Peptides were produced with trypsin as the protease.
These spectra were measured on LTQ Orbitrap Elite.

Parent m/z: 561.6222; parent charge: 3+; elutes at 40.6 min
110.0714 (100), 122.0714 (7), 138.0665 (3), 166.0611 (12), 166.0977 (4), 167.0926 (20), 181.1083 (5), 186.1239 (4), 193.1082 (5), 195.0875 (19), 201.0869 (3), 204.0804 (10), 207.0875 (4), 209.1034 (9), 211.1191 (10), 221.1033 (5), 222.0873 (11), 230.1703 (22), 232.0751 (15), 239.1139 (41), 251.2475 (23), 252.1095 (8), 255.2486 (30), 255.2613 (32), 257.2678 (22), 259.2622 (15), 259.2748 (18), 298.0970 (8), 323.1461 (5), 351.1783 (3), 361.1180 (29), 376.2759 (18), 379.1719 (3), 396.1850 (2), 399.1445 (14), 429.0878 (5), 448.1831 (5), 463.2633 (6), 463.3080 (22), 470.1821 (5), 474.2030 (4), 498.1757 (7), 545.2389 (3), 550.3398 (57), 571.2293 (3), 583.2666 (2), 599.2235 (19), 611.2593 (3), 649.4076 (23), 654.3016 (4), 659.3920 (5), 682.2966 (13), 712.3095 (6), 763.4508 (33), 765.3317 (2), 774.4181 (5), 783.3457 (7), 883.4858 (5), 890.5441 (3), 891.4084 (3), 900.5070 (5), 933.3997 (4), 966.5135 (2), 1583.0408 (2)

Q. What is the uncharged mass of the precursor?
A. That works out to 1681.845 Da: (m/z − 1.00728) × 3.

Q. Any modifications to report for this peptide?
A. Yes, carbamidomethylation on C3 and a TMT 6/10/11-plex tag on K13.

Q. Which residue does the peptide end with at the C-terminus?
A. Lysine (K)

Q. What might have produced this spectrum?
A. THC(+57.02)AEIAHNVSSK(+229.16)
Reliability: 99%

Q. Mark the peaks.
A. 110.07 -> H immonium, 181.11 -> int. AH-CO, 201.09 -> int. AE, 204.08 -> int. C(+57.02)A-CO, 209.10 -> int. AH, 211.12 -> a2+, 221.10 -> b2-H2O+, 230.17 -> tag ion, 232.08 -> int. C(+57.02)A, 239.11 -> b2+, 252.11 -> int. HN, 298.10 -> int. HC(+57.02), 323.15 -> int. AHN, 351.18 -> int. HNV, 361.12 -> int. C(+57.02)AE, 376.28 -> y1+, 399.14 -> b3+, 463.31 -> y2+, 470.18 -> b4+, 474.20 -> int. C(+57.02)AEI, 498.18 -> int. HC(+57.02)AE, 550.34 -> y3+, 571.23 -> a5+, 599.22 -> b5+, 649.41 -> y4+, 712.31 -> b6+, 763.45 -> y5+, 765.33 -> b7-H2O+, 783.35 -> b7+, 883.49 -> y6-NH3+, 900.51 -> y6+

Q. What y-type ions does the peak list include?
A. y1, y2, y3, y4, y5 and y6.

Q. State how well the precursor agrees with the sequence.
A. Against the calculated m/z of 561.6209, the error is +2.3 ppm.